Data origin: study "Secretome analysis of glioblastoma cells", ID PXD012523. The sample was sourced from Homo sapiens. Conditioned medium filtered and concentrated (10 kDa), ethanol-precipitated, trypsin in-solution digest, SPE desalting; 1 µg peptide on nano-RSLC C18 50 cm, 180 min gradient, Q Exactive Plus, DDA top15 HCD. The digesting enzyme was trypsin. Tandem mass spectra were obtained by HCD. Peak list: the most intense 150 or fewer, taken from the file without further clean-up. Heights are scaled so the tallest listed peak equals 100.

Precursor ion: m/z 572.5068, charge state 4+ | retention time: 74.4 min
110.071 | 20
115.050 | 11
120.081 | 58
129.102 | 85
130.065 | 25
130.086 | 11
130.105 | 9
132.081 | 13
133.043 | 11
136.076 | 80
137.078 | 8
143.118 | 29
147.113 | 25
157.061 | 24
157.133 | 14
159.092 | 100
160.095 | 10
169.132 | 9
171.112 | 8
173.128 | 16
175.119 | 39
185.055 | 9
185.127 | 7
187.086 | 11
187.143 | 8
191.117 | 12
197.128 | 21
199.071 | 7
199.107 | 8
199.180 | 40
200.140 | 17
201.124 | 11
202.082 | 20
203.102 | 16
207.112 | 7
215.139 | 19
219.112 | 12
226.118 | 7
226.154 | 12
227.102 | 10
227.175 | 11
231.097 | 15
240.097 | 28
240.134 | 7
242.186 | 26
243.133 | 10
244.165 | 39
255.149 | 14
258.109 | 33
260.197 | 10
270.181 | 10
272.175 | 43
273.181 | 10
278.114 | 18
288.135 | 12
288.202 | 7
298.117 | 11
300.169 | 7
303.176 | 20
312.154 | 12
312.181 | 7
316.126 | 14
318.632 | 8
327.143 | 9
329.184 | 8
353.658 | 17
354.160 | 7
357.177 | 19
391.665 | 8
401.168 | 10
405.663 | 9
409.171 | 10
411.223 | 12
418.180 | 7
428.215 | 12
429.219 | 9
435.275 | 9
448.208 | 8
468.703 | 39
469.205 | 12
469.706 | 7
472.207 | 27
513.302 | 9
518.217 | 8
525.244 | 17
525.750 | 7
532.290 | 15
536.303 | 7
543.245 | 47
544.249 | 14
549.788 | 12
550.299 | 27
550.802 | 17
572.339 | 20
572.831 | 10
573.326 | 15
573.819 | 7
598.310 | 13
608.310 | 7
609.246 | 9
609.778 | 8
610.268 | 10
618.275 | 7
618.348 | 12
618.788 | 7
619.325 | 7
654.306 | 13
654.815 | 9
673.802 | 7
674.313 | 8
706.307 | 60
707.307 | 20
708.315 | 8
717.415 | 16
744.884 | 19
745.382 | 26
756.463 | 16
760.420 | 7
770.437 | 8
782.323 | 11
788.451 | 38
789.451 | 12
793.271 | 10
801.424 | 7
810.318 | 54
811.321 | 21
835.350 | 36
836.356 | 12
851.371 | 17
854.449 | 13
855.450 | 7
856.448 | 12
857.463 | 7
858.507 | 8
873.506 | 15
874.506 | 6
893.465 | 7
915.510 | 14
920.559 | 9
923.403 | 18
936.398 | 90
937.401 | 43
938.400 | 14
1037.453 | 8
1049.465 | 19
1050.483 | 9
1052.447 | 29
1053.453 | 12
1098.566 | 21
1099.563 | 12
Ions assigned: Imm-W 159.092; y7 936.398; Imm-Y 136.076; y5 706.307; b6 810.318; y4 543.245; y7 isotope 937.401; y1 175.119; y7++ 468.703; y6 835.350; b8 1052.447; y3 472.207; b6 isotope 811.321; Imm-H 110.071; b2 202.082; y5 isotope 707.307; b7 923.403; y5++ 353.658; y8++ 525.244; y4 isotope 544.249; y7 2nd isotope 938.400; b8 isotope 1053.453; y7++ isotope 469.205; y6 isotope 836.356; Imm-C(cam) 133.043; a6 782.323; Imm-W isotope 160.095; y6-H2O++ 409.171; b2-NH3 185.055; b6++ 405.663; internal-C(cam)RYE 609.246; b4 518.217; Imm-Y isotope 137.078; y5 2nd isotope 708.315; y5++ isotope 354.160; y10-H2O++ 673.802; y7++ 2nd isotope 469.706; y2 312.181; y8++ isotope 525.750; y6++ 418.180
Candidate sequences:
1) SNC(cam)RYEIEWITEYAC(cam)HR (99%)
Modified residues: carbamidomethylation on C3 and carbamidomethylation on C15 | Formula: C98H143N29O31S2 | Mass error: +1.5 ppm | Matched intensity: 38% | Bonds covered: 13 of 16 | Source protein: Cation-independent mannose-6-phosphate receptor (IGF2R, P11717) | Location: 304-320